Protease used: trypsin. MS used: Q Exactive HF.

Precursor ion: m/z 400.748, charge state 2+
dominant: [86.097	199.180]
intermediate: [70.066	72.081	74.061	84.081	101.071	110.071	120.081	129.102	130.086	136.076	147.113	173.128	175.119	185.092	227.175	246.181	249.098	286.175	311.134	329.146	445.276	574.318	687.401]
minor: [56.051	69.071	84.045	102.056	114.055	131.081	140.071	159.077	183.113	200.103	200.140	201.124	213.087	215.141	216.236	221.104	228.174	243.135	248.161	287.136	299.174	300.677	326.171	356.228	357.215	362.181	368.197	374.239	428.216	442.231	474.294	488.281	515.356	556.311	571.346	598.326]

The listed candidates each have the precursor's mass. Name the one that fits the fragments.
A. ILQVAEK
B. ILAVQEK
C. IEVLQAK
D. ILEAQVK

D (ILEAQVK).

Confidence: near certain
Fragment ions: 72.081 imm. V | 84.045 imm. E-H2O | 84.081 imm. K-NH3 | 86.097 imm. L/I | 101.071 imm. Q | 102.056 imm. E | 129.102 y1-H2O+ | 130.086 y1-NH3+ | 147.113 y1+ | 199.180 a2+ | 200.103 int AQ | 215.141 int LE-CO | 227.175 b2+ | 243.135 int LE | 246.181 y2+ | 311.134 int EAQ-H2O | 329.146 int EAQ | 356.228 y3-H2O+ | 357.215 y3-NH3+ | 374.239 y3+ | 428.216 int EAQV | 442.231 int LEAQ | 445.276 y4+ | 556.311 y5-H2O+ | 574.318 y5+ | 687.401 y6+